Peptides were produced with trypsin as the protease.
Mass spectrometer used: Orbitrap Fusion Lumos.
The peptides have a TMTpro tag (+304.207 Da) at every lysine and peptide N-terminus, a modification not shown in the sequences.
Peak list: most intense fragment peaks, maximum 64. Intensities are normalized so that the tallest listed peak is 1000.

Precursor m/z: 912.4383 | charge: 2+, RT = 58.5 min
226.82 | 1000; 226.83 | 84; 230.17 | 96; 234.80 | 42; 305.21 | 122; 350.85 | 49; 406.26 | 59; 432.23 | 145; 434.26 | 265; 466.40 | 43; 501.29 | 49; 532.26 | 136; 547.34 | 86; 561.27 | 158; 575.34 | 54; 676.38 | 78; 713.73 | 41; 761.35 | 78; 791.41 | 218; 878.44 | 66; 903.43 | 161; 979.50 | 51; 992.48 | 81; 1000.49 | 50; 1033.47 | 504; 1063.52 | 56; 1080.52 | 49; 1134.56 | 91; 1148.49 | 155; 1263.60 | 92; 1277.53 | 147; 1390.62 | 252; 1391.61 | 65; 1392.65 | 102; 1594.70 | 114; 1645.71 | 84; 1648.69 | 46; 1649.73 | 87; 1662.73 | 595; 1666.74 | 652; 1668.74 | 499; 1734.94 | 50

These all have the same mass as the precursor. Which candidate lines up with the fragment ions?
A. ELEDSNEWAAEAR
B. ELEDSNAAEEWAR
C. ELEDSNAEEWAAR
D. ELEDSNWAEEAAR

The answer is B. Ion matches (b and y): 11 for A, 18 for B, 13 for C and 11 for D.

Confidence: very strong, 99%
Explained peaks: {"y3": 432.23, "y4": 561.27, "y6": 761.35, "y9": 1033.47, "y10": 1148.49, "y11": 1277.53, "y12": 1390.62, "b1": 434.26, "b2": 547.34, "b3": 676.38, "b4": 791.41, "b5": 878.44, "b6": 992.48, "b7": 1063.52, "b8": 1134.56, "b9": 1263.60, "b10": 1392.65, "b12": 1649.73, "a1": 406.26, "parent-18^2+": 903.43, "cleaved tag": 305.21}